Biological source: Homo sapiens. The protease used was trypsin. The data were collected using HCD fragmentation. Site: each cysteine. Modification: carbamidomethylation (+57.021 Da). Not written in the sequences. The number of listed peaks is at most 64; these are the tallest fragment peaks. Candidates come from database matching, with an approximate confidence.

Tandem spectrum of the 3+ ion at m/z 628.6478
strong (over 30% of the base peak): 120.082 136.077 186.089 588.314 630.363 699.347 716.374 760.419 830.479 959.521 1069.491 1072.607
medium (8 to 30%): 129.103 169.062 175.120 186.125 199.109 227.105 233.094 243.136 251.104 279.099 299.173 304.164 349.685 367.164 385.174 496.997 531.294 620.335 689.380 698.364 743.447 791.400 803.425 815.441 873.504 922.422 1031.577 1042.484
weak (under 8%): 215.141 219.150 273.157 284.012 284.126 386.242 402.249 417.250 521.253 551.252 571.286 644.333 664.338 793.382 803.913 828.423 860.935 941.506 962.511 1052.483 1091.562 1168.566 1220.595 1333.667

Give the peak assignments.
716.37 y6, 588.31 y5, 136.08 imm Y, 120.08 imm F, 186.09 int. QG, 699.35 y6-17, 1069.49 b9, 815.44 y7, 922.42 b8, 175.12 y1, 531.29 y4, 279.10 b2, 251.10 a2, 186.13 int. GK, 349.69 y6-18^2, 243.14 int. LE, 698.36 y6-18, 803.43 y14^2, 304.16 y2, 962.51 y8, 1220.60 y10, 1168.57 b10, 793.38 b7, 1333.67 y11, 417.25 y3, 664.34 b6, 386.24 int. SGKL, 571.29 y5-17, 551.25 b5, 215.14 int. LE-28, 1091.56 y9, 860.94 y15^2, 273.16 int. SGK

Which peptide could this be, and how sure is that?
YN(+0.98)SGKLEEFVQGNLER
How sure: firm, 99%
Not ruled out: nothing close